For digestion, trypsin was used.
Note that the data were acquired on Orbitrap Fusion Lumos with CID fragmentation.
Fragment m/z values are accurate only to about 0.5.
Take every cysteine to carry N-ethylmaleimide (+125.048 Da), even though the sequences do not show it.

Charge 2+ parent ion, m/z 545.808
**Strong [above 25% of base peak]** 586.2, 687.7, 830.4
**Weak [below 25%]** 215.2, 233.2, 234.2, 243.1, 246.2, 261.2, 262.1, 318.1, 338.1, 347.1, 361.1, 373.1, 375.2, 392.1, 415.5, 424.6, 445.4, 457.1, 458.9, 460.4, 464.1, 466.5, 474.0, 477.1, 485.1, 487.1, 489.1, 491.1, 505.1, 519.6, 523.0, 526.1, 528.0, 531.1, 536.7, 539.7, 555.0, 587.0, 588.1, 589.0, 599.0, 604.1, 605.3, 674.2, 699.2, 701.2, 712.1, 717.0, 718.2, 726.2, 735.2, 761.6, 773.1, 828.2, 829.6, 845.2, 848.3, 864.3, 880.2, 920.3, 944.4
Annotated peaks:
- b2-18, 243.1
- y3, 373.1
- b3, 392.1
- y7(2+), 415.5
- y4, 487.1
- y8(2+), 489.1
- b4, 505.1
- p-18(2+), 536.7
- y5, 586.2
- y5+i, 587.0
- b5, 604.1
- y6, 699.2
- b6-17, 701.2
- b6, 718.2
- y7, 830.4
Suggested sequence: LFMIVNPTR
Estimated confidence: near certain, 99%
Modified residues: none | Molecular formula: C50H83N13O12S | Monoisotopic mass: 1089.6005 Da | Bonds covered: 6 of 8 | Order not fixed by the main ion series: P7-R9